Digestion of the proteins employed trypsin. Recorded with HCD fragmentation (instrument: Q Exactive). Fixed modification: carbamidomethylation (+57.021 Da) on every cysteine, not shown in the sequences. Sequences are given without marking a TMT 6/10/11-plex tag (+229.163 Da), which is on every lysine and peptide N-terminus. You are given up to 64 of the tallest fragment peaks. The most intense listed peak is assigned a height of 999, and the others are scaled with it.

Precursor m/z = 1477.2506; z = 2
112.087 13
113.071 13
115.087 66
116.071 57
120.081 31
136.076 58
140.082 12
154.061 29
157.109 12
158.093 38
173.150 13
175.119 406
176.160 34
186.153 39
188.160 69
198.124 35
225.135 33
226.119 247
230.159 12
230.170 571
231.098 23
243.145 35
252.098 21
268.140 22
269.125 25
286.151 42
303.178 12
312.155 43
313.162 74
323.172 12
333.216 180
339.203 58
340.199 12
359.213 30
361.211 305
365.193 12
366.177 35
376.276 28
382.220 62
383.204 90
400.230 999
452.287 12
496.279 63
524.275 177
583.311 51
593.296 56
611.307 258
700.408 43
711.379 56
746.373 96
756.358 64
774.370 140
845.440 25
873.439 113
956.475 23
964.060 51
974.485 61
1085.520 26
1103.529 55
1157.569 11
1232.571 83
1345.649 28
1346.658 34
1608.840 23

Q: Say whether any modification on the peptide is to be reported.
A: The answer is no.

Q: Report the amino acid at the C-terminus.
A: R, that is, arginine.

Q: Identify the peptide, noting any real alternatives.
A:
1. MYSYVTEELPQLINANFPVDPQR [99%]

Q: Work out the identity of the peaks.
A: 112.087 [imm. R-NH3], 120.081 [imm. F], 136.076 [imm. Y], 157.109 [y1-H2O], 158.093 [y1-NH3], 175.119 [y1], 198.124 [int(PQ-CO)], 226.119 [int(PQ)], 230.170 [tag ion], 231.098 [int(TE)], 286.151 [y2-NH3], 303.178 [y2], 312.155 [int(PVD)], 333.216 [a1], 339.203 [int(LPQ)], 361.211 [b1], 382.220 [y3-H2O], 383.204 [y3-NH3], 400.230 [y3], 452.287 [int(LPQL)], 496.279 [a2], 524.275 [b2], 583.311 [a3], 593.296 [b3-H2O], 611.307 [b3], 711.379 [y6], 746.373 [a4], 756.358 [b4-H2O], 774.370 [b4], 845.440 [a5], 873.439 [b5], 956.475 [b6-H2O], 974.485 [b6], 1085.520 [b7-H2O], 1103.529 [b7], 1157.569 [y10], 1232.571 [b8], 1345.649 [b9], 1346.658 [b9 13C], 1608.840 [y14]

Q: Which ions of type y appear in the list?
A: y1, y2, y3, y6, y10 and y14.

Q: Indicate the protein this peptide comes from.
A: S-formylglutathione hydrolase (Esd, Q9R0P3), residues 120 to 142.